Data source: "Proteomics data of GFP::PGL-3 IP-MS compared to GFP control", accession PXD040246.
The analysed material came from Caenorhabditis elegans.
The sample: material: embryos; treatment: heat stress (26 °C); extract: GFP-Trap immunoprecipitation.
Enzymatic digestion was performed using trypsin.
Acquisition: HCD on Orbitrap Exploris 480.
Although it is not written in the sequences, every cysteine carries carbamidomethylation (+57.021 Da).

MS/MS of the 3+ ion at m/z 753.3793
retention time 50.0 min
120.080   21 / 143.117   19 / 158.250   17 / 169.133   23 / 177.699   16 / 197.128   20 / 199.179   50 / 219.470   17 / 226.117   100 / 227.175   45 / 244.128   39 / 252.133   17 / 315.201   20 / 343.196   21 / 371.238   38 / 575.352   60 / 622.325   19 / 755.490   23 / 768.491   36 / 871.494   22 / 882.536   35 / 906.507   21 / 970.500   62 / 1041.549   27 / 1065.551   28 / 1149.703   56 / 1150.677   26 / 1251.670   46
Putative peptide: GSVVLFDECPLAPDTHIIM(+15.99)K
Confidence: 90%
Runners-up: none
Chemical formula: C100H160N24O31S2
Calculated monoisotopic mass: 2257.1123 Da
Intensity explained: 36%
Species: Caenorhabditis elegans
Order taken from the database: G1-V3, L5-C9, P10-A12, P13-K20
Explained peaks:
ion	m/z
imm(F)	120.080
b3-H2O	226.117
b3	244.128
a4	315.201
b4	343.196
y8-CH4SO	906.507
y8	970.500
y11	1251.670